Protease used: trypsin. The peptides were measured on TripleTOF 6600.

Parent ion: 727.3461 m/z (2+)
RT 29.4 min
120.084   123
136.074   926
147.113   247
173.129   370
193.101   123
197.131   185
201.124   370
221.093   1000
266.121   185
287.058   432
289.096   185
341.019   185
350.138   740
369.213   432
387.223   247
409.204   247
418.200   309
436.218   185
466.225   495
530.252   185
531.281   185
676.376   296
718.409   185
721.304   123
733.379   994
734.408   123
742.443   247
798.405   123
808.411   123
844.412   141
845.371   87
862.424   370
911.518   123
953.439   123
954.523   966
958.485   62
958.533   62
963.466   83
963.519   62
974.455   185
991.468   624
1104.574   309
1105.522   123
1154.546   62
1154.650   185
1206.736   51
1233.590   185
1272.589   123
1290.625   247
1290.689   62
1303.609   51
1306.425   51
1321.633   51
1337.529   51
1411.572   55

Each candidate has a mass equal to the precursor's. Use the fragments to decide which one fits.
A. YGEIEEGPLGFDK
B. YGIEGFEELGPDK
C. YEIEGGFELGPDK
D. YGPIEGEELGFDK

Option A. b and y ion matches: 13 for A, 5 for B, 3 for C and 6 for D.

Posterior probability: 99%
Annotated peaks:
- 136.074: imm(Y)
- 147.113: y1
- 221.093: b2
- 350.138: b3
- 409.204: y3
- 466.225: y4
- 676.376: y6
- 721.304: b6
- 733.379: y7
- 844.412: y8-H2O
- 862.424: y8
- 974.455: y9-NH3
- 991.468: y9
- 1104.574: y10
- 1233.590: y11
- 1272.589: y12-H2O
- 1290.625: y12